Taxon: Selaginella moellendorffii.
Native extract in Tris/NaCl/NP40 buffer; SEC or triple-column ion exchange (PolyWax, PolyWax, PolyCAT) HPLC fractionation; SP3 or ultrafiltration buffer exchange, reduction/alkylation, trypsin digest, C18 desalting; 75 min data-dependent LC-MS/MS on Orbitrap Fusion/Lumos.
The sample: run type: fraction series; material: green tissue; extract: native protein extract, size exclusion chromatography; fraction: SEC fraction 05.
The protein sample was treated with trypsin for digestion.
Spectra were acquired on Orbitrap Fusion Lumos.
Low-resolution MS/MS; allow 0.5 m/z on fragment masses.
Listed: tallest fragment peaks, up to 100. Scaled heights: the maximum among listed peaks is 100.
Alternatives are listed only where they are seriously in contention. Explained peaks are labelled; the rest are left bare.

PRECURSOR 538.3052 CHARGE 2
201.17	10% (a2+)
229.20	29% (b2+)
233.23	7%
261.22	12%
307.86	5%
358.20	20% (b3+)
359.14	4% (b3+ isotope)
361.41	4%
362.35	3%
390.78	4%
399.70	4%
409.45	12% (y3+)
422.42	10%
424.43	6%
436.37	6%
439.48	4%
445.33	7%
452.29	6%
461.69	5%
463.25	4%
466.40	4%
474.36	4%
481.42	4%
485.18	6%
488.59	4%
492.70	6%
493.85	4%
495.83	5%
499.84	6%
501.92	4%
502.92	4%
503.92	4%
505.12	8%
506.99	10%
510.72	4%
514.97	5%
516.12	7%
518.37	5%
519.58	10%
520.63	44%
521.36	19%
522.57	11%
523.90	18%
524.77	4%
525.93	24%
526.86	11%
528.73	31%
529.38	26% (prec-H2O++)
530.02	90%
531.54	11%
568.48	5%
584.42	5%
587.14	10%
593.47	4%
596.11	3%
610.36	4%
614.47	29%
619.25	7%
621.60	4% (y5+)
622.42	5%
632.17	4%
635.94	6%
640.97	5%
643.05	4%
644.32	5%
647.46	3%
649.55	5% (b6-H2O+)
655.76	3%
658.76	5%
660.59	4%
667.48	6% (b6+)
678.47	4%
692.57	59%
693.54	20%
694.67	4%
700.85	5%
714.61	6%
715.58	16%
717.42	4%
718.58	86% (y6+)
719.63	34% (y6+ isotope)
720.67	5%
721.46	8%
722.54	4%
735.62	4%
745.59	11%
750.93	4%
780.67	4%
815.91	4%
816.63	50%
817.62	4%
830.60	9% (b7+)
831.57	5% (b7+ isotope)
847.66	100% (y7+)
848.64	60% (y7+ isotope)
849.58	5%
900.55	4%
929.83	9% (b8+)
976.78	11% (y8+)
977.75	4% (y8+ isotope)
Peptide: VEEPVLYVK (confidence 0.99)
Formula: C51H82N10O15
Mass error: -0.2 ppm
Bond coverage: 7 of 8
Measured neutral mass: 1074.596 Da
Order not shown by the fragments: V5-L6